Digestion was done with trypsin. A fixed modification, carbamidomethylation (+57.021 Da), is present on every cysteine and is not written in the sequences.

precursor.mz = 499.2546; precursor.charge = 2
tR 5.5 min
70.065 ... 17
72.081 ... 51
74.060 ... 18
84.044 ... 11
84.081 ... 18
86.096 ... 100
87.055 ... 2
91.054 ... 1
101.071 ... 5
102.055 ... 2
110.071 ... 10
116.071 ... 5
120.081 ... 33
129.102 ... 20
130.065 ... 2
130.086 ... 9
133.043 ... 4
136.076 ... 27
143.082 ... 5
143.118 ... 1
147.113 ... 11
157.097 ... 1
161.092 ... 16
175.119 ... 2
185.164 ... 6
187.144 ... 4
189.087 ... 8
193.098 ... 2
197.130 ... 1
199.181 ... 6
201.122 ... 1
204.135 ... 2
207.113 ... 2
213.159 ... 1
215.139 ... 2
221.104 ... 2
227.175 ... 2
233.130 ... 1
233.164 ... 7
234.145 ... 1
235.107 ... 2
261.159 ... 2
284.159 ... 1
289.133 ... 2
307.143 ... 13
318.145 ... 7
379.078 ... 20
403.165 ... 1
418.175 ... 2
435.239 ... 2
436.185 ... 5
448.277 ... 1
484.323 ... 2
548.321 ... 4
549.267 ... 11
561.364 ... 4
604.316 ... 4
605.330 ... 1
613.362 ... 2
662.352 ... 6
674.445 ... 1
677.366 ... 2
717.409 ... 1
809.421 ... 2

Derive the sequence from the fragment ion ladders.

The precursor has m/z 499.2546 and charge 2+, which gives a neutral mass of 996.495 Da.

Reading the y ions from the C-terminus, with water plus a proton (19.018) as the start:
y1 147.113: +128.095 = K
y2 307.143: +160.030 = C(+57.02)
y3 436.185: +129.042 = E
y4 549.267: +113.082 = L/I
y5 662.352: +113.085 = L/I
y6 809.421: +147.069 = F
Taking the last y ion from MH+ leaves 188.08 = a gap (could be G + M, or S + T, in either order)

These steps get as far as [188.08]FLLECK, leaving the gaps open. Mass does not tell L from I, so L stands for either.

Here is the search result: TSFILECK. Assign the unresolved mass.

TS accounts for the 188.08 gap (calc. 188.080).
The whole peptide comes to 996.495 Da, against 996.495 measured.

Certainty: 0.99
Marked peaks: 74.06 is a1, 84.04 is imm E-H2O, 84.08 is imm K-NH3, 86.10 is imm L/I, 102.06 is imm E, 120.08 is imm F, 129.10 is y1-H2O, 130.09 is y1-NH3, 133.04 is imm C(cam), 147.11 is y1, 161.09 is a2, 189.09 is b2, 199.18 is internal IL-CO, 207.11 is internal SF-CO, 227.18 is internal IL, 233.16 is internal FI-CO, 235.11 is internal SF, 261.16 is internal FI, 289.13 is y2-H2O, 307.14 is y2, 318.15 is b3-H2O, 403.17 is internal LEC, 418.18 is y3-H2O, 436.19 is y3, 549.27 is y4, 662.35 is y5, 809.42 is y6